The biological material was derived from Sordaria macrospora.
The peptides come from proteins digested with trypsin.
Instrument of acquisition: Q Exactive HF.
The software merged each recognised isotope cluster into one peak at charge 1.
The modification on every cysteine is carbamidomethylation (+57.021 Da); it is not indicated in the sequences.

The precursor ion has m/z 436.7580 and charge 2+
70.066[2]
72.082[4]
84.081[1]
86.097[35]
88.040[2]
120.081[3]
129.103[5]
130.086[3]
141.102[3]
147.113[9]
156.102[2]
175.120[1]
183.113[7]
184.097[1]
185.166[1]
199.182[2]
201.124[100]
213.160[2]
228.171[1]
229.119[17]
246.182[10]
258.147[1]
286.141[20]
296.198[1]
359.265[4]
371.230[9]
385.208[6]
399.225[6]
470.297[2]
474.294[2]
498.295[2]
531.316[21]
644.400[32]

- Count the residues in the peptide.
  Its length is 8 residues.

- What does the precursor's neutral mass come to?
  It comes to 871.501 Da, via (m/z − 1.00728) × 2.

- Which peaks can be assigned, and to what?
  147.113	y1 +K
246.182	y2 +V
359.265	y3 +I
474.294	y4 +D
531.316	y5 +G
644.400	y6 +L
229.119	b2 +DL
399.225	b4 +LG
129.103	y1-H2O
130.086	y1-NH3
228.171	y2-H2O
88.040	a1
201.124	a2
371.230	a4
185.166	internal IV-CO
213.160	internal IV
286.141	internal LGD
385.208	internal GDIV
72.082	imm. V
84.081	imm. K-NH3
86.097	imm. L/I

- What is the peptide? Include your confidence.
  1) DLLGDIVK, probability 0.99

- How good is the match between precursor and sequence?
  theoretical_mz=436.7580; error=0.0 ppm.

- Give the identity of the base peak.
  Peak m/z 201.124 -> a2: the first 2 residues (DL), charge 1+, minus CO.

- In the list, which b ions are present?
  b2 and b4.

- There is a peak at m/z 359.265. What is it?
  m/z 359.265 is y3: the last 3 residues (IVK), charge 1+.